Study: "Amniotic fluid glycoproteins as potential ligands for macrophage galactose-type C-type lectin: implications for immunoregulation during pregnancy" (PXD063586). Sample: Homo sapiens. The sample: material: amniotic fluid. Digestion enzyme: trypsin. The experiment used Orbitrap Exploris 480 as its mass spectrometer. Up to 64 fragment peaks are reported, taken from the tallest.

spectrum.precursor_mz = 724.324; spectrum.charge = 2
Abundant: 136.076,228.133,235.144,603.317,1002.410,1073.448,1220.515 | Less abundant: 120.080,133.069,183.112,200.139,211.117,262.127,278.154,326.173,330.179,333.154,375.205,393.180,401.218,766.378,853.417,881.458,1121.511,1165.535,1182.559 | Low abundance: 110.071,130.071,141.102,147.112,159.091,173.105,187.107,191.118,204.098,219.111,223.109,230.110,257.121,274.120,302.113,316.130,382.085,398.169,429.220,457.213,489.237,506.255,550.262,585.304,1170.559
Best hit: INFAC(+45.99)SYPLDMK
P(correct): 99%
Molecular formula: C64H98N14O18S3
Explained intensity: 66%
Backbone bonds with an ion: 9 of 11
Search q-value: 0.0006
Protein match: Uromodulin (UMOD, P07911)
Protein positions: 421-432
Species: Homo sapiens
Observed mass: 1446.633 Da
Annotation: imm F at 120.080, imm Y at 136.076, y1 at 147.112, int(FA-CO) at 191.118, a2 at 200.139, int(FA) at 219.111, b2 at 228.133, y2 at 278.154, int(PLD) at 326.173, int(NFA) at 333.154, b3 at 375.205, y3 at 393.180, b4-NH3 at 429.220, int(PLDM) at 457.213, y4-NH3 at 489.237, y5-H2O at 585.304, y5 at 603.317, y6 at 766.378, y7 at 853.417, y8 at 1002.410, y9 at 1073.448, y10 at 1220.515